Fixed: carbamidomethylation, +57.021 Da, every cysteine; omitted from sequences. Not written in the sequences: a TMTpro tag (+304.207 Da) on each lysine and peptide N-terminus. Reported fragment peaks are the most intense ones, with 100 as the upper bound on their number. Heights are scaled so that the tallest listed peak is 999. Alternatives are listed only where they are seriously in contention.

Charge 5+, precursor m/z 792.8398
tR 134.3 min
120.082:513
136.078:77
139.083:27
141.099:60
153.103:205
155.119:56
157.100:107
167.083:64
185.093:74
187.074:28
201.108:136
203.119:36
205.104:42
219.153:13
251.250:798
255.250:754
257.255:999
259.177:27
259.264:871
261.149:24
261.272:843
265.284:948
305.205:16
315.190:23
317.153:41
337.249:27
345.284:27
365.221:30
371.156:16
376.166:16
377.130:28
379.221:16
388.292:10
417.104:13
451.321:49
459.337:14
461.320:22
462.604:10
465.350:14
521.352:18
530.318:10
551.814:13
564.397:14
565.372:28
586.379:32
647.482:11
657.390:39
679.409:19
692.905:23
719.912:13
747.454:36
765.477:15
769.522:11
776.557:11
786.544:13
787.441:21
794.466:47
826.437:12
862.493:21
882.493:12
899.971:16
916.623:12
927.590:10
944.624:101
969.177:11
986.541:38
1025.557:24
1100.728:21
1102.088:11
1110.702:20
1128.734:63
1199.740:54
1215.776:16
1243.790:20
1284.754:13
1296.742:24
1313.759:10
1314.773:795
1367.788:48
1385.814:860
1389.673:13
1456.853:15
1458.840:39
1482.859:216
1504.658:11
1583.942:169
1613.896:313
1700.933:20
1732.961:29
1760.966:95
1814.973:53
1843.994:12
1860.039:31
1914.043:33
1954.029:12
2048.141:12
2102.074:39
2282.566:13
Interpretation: RVILSAPSADAPMFVM[+15.9949]GVNHDKYANSLK
Reliability: 0.90
PTMs: oxidation on M16; Monoisotopic mass: 3959.1583 Da; Error: +1.1 ppm; Source protein: glyceraldehyde-3-phosphate dehydrogenase (phosphorylating) (A0A8C2MMR7); Position in protein: 99-126; Organism: Cricetulus griseus
Peak annotations:
ion	m/z
immonium F	120.082
immonium Y	136.078
internal-PSAD	371.156
internal-PMF	376.166
y1	451.321
b1	461.320
y2	564.397
y4-H2O	747.454
y4	765.477
b4-NH3	769.522
b4	786.544
a6	916.623
b6-NH3	927.590
b6	944.624
b8-H2O	1110.702
b9	1199.740
b10-H2O	1296.742
b10	1314.773
b11-H2O	1367.788
b11	1385.814
b12	1482.859
b13	1613.896
b14	1760.966
b15	1860.039

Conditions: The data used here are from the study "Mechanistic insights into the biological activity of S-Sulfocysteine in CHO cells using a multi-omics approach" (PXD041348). The sample was prepared from Cricetulus griseus. Enzyme used for proteolysis: trypsin. The instrument was timsTOF Pro.